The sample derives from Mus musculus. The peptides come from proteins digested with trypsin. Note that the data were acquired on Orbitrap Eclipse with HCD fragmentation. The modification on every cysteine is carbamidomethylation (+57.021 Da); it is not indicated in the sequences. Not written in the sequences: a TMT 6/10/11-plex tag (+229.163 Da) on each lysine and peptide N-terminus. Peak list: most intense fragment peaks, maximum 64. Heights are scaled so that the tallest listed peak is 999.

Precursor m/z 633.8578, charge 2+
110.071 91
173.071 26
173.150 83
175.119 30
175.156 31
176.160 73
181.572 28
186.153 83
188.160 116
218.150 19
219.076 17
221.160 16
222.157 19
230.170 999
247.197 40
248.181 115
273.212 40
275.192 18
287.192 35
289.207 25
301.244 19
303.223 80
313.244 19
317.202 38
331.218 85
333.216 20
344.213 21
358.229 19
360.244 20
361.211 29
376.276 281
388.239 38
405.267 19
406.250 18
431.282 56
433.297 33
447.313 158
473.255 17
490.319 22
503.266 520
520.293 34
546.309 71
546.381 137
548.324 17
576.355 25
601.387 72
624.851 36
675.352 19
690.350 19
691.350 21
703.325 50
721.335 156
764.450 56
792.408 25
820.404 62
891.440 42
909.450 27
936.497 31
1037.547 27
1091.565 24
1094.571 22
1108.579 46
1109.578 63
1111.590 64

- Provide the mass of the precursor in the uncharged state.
  That works out to 1265.701 Da: (m/z − 1.00728) × 2.

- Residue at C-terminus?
  That is lysine (K).

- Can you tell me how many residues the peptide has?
  7 residues in total.

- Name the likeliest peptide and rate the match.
  TGDW(+31.99)VAK (confidence 90%)

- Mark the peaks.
  376.276 -> y1 +K; 447.313 -> y2 +A; 546.381 -> y3 +V; 764.450 -> y4 +W(+31.99); 936.497 -> y6 +GD; 331.218 -> b1 +T; 388.239 -> b2 +G; 503.266 -> b3 +D; 721.335 -> b4 +W(+31.99); 820.404 -> b5 +V; 891.440 -> b6 +A; 703.325 -> b4-H2O; 303.223 -> a1; 360.244 -> a2; 792.408 -> a5; 624.851 -> prec-H2O^2+; 230.170 -> intact tag

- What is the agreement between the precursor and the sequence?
  Error in ppm: -0.9 (calculated m/z 633.8583).

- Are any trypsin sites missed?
  No site was missed.

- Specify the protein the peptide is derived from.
  Isoaspartyl peptidase/L-asparaginase (Asrgl1, Q8C0M9), residues 288 to 294.